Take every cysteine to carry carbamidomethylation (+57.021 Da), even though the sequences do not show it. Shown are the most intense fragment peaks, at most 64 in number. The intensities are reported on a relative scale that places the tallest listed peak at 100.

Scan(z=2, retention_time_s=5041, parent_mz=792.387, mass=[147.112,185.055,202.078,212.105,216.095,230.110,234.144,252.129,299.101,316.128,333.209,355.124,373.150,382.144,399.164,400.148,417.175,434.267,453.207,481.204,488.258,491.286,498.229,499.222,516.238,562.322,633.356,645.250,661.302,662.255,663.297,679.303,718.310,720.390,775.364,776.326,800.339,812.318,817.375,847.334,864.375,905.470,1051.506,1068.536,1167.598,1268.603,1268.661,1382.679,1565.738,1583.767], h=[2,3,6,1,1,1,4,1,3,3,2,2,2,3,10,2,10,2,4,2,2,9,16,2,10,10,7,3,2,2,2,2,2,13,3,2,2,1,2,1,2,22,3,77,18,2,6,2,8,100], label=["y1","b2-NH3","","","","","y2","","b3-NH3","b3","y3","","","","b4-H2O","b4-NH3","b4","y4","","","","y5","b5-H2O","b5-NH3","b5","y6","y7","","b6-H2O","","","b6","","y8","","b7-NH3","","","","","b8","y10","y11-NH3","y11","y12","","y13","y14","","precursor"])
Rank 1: SNNTVYNASAAGTVSK - 99%
Molecular formula: C65H106N20O26
Calculated monoisotopic mass: 1582.7587 Da
Share of listed intensity explained: 87%
Observed mass: 1582.759 Da

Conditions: The sample: organism: Physcomitrella patens. Proteolysis was carried out with trypsin. Which instrument? TripleTOF 5600.